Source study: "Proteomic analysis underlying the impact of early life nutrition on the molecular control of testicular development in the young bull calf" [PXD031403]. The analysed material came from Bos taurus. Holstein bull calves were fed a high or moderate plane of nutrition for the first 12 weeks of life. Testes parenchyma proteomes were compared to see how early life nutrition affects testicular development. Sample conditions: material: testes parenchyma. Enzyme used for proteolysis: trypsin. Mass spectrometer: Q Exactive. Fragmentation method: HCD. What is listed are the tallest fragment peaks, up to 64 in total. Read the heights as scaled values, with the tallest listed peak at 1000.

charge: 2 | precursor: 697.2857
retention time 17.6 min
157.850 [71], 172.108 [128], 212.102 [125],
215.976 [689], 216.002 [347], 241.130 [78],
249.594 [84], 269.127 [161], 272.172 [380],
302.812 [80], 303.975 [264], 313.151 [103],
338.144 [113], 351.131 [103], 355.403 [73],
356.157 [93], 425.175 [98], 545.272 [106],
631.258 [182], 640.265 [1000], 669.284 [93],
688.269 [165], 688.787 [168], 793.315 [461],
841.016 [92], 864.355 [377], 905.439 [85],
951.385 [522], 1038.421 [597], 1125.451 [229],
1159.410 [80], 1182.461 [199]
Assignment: unassigned